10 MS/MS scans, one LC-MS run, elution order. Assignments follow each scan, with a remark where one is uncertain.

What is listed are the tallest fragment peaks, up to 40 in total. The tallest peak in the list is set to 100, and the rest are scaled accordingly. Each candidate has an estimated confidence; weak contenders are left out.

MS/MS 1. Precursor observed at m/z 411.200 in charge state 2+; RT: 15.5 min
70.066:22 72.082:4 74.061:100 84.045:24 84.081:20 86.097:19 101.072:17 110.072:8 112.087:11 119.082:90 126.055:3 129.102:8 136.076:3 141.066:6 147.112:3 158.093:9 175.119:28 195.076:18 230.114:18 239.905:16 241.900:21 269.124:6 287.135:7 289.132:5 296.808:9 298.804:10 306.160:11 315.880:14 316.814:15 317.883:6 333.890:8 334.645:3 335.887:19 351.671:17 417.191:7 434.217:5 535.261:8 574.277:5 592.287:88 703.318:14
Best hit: TQGTQMR
Estimated probability: 0.99
Labelled peaks: 175.119 y1, 306.160 y2, 434.217 y3, 535.261 y4, 592.287 y5, 230.114 b2, 287.135 b3, 158.093 y1-NH3, 289.132 y2-NH3, 417.191 y3-NH3, 574.277 y5-H2O, 703.318 y6-NH3, 351.671 y6-H2O^2, 269.124 b3-H2O, 74.061 a1, 84.045 immonium Q-NH3, 101.072 immonium Q, 112.087 immonium R-NH3

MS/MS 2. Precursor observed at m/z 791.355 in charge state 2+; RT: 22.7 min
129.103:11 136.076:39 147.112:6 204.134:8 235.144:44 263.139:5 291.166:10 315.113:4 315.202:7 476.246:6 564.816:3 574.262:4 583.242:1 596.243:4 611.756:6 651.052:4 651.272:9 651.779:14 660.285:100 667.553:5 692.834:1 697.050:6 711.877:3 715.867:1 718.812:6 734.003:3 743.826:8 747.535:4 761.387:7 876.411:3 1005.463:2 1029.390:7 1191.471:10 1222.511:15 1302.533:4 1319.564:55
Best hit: YVPGC(cam)EDREGQSGK
Estimated probability: 0.99
Labelled peaks: 147.112 y1, 204.134 y2, 291.166 y3, 476.246 y5, 761.387 y7, 876.411 y8, 1005.463 y9, 583.242 y10^2, 1222.511 y11, 611.756 y11^2, 1319.564 y12, 660.285 y12^2, 263.139 b2, 129.103 y1-H2O, 1302.533 y12-NH3, 235.144 a2, 315.113 PGC(cam) internal, 136.076 immonium Y

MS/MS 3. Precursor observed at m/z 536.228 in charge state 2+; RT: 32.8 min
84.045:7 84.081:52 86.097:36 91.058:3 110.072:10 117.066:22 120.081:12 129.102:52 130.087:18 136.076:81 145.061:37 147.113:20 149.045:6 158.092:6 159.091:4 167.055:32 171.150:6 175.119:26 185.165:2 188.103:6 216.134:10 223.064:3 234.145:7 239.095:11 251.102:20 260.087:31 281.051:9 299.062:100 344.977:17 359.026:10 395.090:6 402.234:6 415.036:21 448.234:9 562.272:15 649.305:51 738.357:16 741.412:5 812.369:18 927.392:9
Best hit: SGDYSNSWR
Estimated probability: 0.99
Labelled peaks: 175.119 y1, 448.234 y3, 562.272 y4, 649.305 y5, 812.369 y6, 927.392 y7, 145.061 b2, 260.087 b3, 158.092 y1-NH3, 117.066 a2, 136.076 immonium Y, 159.091 immonium W

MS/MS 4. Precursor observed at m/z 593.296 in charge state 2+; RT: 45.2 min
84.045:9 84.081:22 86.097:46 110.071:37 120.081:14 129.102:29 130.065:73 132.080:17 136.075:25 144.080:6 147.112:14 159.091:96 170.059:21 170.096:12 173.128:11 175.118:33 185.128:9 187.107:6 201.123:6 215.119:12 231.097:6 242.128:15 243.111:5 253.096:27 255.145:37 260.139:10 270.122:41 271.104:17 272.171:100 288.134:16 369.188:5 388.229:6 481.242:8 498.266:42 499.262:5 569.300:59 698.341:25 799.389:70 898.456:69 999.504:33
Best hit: WTVTEAPEPR
Estimated probability: 0.99
Labelled peaks: 175.118 y1, 272.171 y2, 498.266 y4, 569.300 y5, 698.341 y6, 799.389 y7, 898.456 y8, 999.504 y9, 288.134 b2, 255.145 y2-NH3, 481.242 y4-NH3, 270.122 b2-H2O, 369.188 b3-H2O, 260.139 a2, 173.128 TV-CO internal, 201.123 TV internal, 231.097 TE internal, 84.045 immonium E-H2O, 159.091 immonium W

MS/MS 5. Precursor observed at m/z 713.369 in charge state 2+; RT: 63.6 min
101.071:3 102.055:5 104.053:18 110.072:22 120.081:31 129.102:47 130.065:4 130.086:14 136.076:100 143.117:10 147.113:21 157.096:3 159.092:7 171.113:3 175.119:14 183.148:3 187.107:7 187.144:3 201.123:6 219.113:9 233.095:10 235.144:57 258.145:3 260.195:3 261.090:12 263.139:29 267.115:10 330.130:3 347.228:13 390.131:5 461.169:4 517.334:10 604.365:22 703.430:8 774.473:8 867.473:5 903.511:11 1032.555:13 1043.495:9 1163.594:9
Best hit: VYMEEAVSGLSLK
Estimated probability: 0.99
Labelled peaks: 147.113 y1, 260.195 y2, 347.228 y3, 517.334 y5, 604.365 y6, 703.430 y7, 774.473 y8, 903.511 y9, 1032.555 y10, 1163.594 y11, 263.139 b2, 129.102 y1-H2O, 130.086 y1-NH3, 235.144 a2, 143.117 AV-CO internal, 171.113 AV internal, 187.107 VS internal, 201.123 LS internal, 233.095 ME-CO internal, 258.145 AVS internal, 261.090 ME internal, 330.130 EEA internal, 390.131 MEE internal, 461.169 MEEA internal, 102.055 immonium E, 104.053 immonium M, 136.076 immonium Y

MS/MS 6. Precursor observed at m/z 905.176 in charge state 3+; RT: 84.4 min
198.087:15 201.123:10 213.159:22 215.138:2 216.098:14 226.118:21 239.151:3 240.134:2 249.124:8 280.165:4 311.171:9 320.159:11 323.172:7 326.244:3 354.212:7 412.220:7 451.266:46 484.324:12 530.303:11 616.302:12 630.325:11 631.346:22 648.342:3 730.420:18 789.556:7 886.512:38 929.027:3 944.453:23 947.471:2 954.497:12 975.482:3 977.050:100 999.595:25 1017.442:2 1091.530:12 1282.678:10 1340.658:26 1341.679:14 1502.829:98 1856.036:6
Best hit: NTITFALPPQKPGSYVLGVVTGQIGR
Estimated probability: 0.90
Labelled peaks: 530.303 y5, 631.346 y6, 730.420 y7, 886.512 y9, 999.595 y10, 1502.829 y15, 1856.036 y18, 977.050 y19^2, 216.098 b2, 648.342 b6, 198.087 b2-H2O, 311.171 b3-H2O, 412.220 b4-H2O, 630.325 b6-H2O, 201.123 VT internal, 213.159 VL internal, 215.138 TI internal, 226.118 PQ internal, 249.124 TF internal, 320.159 TFA internal, 323.172 PPQ internal, 354.212 PQK internal, 451.266 PPQK internal

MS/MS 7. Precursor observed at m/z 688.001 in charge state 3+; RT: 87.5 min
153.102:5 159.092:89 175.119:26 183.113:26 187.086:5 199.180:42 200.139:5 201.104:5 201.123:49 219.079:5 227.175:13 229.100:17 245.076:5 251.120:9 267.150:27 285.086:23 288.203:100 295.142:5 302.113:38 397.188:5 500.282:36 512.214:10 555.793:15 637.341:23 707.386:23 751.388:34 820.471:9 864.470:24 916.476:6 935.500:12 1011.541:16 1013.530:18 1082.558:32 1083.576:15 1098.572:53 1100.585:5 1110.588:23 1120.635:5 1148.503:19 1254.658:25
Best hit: EVWDMFGVSFINHPDLR
Estimated probability: 0.99
Labelled peaks: 175.119 y1, 288.203 y2, 500.282 y4, 637.341 y5, 751.388 y6, 864.470 y7, 1011.541 y8, 1098.572 y9, 1254.658 y11, 397.188 b3-H2O, 512.214 b4-H2O, 201.123 a2, 302.113 WD internal, 159.092 immonium W

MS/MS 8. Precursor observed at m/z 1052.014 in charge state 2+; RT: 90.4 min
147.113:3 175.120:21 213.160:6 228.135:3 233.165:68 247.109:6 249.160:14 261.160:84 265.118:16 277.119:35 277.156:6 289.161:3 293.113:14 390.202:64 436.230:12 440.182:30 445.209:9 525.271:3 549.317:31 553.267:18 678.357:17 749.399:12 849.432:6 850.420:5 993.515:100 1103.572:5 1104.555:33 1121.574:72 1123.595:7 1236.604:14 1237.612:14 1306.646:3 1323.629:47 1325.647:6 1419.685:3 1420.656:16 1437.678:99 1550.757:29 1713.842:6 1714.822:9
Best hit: IFEYINSDQPFAELFNR
Estimated probability: 0.99
Labelled peaks: 175.120 y1, 289.161 y2, 436.230 y3, 549.317 y4, 678.357 y5, 749.399 y6, 993.515 y8, 1121.574 y9, 1236.604 y10, 1323.629 y11, 1437.678 y12, 1550.757 y13, 1713.842 y14, 261.160 b2, 390.202 b3, 553.267 b4, 1103.572 y9-H2O, 1104.555 y9-NH3, 1420.656 y12-NH3, 233.165 a2, 525.271 a4, 228.135 IN internal, 249.160 YI-CO internal, 265.118 EY-CO internal, 277.119 FE internal, 277.156 YI internal, 293.113 EY internal, 440.182 FEY internal, 445.209 PFAE internal, 1237.612 y10 iso1

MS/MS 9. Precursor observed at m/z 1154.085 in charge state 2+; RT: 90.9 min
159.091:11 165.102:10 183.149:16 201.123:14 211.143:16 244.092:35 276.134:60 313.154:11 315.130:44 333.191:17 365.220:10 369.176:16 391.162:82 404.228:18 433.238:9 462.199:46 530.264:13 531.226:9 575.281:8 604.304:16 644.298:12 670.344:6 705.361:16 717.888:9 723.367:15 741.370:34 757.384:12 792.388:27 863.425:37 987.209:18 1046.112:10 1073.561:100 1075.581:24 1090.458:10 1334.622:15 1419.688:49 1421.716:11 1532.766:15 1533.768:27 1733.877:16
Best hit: FQDAISLISMQPIASTAEAWK
Estimated probability: 0.99
Labelled peaks: 333.191 y2, 404.228 y3, 604.304 y5, 705.361 y6, 792.388 y7, 863.425 y8, 1073.561 y10, 1419.688 y13, 1532.766 y14, 276.134 b2, 391.162 b3, 462.199 b4, 575.281 b5, 644.298 b6-H2O, 757.384 b7-H2O, 183.149 PI-CO internal, 201.123 IS internal, 211.143 PI internal, 244.092 QD internal, 315.130 QDA internal, 159.091 immonium W, 1533.768 y14 iso1

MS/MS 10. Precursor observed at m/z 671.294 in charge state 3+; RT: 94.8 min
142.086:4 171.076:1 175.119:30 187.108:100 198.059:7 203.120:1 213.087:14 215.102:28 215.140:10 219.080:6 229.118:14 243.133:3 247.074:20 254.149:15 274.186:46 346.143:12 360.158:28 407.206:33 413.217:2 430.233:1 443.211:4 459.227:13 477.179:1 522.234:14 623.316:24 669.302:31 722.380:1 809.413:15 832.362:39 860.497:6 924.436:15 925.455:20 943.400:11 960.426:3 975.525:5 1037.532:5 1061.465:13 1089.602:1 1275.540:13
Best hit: DVLDMVM(ox)MTQYFDTMR
Estimated probability: 0.45
Other possibilities: DVLDM(ox)VMMTQYFDTMR (confidence 0.30); DVLDMVMM(ox)TQYFDTMR (confidence 0.25)
The peaks do not settle the modification site.
Labelled peaks, taking the likeliest candidate: 175.119 y1, 407.206 y3, 522.234 y4, 669.302 y5, 832.362 y6, 960.426 y7, 1061.465 y8, 215.102 b2, 443.211 b4, 943.400 y7-NH3, 187.108 a2, 219.080 DM-CO internal, 229.118 LD internal, 247.074 DM internal, 346.143 DMV internal, 360.158 LDM internal, 459.227 VLDM internal

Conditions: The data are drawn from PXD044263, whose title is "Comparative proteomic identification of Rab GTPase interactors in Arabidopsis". Origin (species): Arabidopsis thaliana. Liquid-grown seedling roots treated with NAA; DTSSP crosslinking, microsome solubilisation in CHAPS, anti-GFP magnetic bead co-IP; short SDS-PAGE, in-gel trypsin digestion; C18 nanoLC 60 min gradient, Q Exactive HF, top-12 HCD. Conditions of this sample: strain: Col-0; material: roots; treatment: naphthyl acetic acid; dose: 5 µM; time: 3 days after treatment (17 days growth); medium: 0.3x Murashige and Skoog, 1% sucrose, liquid; extract: anti-GFP co-immunoprecipitation of crosslinked microsomes. The proteins were cleaved with trypsin.